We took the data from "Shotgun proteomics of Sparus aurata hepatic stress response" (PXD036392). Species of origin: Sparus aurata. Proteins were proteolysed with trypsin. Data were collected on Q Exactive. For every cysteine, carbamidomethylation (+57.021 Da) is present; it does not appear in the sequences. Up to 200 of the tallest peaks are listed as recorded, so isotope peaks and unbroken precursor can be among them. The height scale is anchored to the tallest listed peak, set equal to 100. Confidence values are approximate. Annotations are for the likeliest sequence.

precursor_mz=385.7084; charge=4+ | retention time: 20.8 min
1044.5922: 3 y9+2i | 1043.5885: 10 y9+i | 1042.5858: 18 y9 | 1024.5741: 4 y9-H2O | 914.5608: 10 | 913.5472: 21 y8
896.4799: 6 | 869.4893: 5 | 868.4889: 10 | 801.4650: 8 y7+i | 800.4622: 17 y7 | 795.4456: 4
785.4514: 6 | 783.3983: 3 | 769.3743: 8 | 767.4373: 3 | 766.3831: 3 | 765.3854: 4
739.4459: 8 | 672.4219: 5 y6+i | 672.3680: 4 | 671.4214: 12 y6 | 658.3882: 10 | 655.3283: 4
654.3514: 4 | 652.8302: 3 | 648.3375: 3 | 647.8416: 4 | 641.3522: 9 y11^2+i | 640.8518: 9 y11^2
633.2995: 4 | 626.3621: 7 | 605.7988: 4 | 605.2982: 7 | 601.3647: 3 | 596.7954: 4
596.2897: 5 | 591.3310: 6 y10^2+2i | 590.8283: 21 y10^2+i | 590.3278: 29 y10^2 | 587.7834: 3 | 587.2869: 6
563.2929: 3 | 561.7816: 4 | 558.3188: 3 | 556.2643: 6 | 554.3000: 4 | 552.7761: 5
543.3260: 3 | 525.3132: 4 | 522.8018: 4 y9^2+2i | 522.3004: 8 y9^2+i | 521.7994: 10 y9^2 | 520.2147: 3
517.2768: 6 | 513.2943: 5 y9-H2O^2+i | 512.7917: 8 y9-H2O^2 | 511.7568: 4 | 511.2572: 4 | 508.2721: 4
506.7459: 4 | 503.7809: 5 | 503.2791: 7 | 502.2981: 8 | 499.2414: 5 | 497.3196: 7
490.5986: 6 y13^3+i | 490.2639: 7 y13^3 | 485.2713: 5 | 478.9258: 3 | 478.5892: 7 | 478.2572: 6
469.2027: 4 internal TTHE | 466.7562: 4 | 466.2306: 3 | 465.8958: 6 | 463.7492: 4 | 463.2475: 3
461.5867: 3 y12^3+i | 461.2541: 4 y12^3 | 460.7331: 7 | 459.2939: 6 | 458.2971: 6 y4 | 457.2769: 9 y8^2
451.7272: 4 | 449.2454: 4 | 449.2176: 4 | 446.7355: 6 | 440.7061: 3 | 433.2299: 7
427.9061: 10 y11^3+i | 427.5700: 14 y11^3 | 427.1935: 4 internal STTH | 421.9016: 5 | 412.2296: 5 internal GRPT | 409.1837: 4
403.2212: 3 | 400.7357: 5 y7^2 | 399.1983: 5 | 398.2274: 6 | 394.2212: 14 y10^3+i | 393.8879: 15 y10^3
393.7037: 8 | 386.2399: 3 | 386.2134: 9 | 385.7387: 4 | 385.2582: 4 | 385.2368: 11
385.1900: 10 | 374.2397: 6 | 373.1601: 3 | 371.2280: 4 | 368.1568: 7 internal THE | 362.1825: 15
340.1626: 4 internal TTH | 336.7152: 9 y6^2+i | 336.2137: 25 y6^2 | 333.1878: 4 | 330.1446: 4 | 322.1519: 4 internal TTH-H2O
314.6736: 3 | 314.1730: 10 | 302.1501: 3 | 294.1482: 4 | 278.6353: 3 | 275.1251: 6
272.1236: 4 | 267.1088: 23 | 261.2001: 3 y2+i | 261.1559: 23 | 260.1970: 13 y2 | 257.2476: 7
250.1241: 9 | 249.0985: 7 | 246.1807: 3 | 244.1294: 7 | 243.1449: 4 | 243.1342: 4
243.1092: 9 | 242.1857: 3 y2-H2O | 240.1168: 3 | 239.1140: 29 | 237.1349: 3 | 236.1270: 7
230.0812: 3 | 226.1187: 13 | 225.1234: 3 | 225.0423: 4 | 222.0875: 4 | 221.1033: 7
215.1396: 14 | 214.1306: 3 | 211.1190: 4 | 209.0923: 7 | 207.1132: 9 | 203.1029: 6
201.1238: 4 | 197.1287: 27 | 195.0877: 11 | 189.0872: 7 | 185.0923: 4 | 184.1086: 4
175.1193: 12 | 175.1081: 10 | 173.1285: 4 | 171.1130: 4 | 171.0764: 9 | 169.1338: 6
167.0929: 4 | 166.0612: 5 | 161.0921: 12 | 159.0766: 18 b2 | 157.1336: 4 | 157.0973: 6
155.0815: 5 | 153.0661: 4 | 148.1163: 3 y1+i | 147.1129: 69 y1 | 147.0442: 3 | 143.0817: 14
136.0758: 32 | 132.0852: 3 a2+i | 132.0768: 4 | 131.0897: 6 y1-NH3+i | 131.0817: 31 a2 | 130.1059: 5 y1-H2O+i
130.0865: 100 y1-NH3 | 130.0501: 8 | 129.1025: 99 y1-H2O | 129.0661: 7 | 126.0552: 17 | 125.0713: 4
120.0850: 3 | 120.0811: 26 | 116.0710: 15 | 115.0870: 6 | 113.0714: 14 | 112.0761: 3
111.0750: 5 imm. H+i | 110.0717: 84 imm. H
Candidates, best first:
* ASTTHELEGRPTIK (prob. 99%)
Modifications: none
Chemical formula: C65H110N20O23
Monoisotopic mass: 1538.8053 Da
Precursor mass error: -0.5 ppm
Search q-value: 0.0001
Taxon: Sparus aurata